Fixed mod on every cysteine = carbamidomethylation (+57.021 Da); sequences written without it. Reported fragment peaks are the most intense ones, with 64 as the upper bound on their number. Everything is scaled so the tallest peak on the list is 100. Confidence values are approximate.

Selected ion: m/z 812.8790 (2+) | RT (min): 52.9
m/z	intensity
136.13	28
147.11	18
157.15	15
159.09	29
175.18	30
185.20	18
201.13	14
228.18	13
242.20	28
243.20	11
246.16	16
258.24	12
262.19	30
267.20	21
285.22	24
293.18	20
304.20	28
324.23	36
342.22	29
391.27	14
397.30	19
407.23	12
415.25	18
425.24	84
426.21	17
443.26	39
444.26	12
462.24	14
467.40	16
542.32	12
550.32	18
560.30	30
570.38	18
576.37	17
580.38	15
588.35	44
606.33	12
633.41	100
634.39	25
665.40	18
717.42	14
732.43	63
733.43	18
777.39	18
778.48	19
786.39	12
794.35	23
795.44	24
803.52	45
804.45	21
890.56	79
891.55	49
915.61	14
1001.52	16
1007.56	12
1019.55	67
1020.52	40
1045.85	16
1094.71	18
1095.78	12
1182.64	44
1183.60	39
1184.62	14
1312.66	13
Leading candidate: LAGAEYELIDMDER, 0.99
Mods: none | Precursor mass error: -1.0 ppm | Share of listed intensity explained: 23% | Bond coverage: 10 of 13 | Source protein: Rib72 protein-like protein (Tb10.6k15.2920, Q38AJ5) | Organism: Trypanosoma brucei | Stretches of unproven order: L1-A2, E7-L8, M11-D12
Interpreted peaks: 136.13 = Imm-Y | 157.15 = a2 or y1-H2O | 175.18 = y1 | 185.20 = b2 | 242.20 = b3 | 285.22 = a4 | 304.20 = y2 | 550.32 = y4 | 665.40 = y5 | 778.48 = y6 | 803.52 = prec-H2O++ | 1020.52 = y8 | 1183.60 = y9 | 1184.62 = y9 isotope | 1312.66 = y10

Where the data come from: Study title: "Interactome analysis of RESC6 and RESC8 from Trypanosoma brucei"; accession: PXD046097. Species sampled: Trypanosoma brucei. Sample details: strain: procyclic form 29-13; material: mitochondrial extract; extract: streptavidin pulldown of biotinylated proteins; genotype: RESC8-TurboID, RESC14 RNAi. Protein digestion was performed with trypsin. Acquired on Orbitrap Fusion Lumos with HCD. The fragment scans are low resolution (about ±0.5 m/z).